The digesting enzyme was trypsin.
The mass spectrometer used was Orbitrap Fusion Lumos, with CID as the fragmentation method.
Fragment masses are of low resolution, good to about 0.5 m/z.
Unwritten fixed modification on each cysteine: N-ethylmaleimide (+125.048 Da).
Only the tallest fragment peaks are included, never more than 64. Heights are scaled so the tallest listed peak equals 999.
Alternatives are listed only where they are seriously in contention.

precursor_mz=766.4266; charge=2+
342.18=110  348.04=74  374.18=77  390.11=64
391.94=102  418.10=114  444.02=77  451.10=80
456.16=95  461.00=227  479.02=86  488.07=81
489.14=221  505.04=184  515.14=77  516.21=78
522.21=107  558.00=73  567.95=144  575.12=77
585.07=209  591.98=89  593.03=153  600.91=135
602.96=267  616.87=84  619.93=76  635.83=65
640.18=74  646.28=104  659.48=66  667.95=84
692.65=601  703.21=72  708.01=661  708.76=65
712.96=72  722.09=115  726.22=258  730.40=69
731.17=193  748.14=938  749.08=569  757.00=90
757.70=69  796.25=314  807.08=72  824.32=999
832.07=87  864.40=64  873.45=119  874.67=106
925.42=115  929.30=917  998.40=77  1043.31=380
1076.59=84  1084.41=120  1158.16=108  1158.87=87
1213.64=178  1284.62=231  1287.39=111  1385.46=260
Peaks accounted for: y6 = 708.01; y8 +GV = 864.40; y10 +IV = 1076.59; b4 = 456.16; b8 = 824.32; b10 +PY = 1084.41; b11 +E = 1213.64; b12 +A = 1284.62; b13 +T = 1385.46; y5-H2O = 593.03; a6 = 640.18
Hits:
#1 RVAEIVGVPYEATK (confident)
Molecular formula: C69H114N18O21
Calculated monoisotopic mass: 1530.8406 Da
Precursor mass error: -1.3 ppm
Backbone bonds with an ion: 7 of 13
Neutral mass: 1530.839 Da
Order not fixed by the main ion series: R1-E4, I5-V6, G7-V8, P9-Y10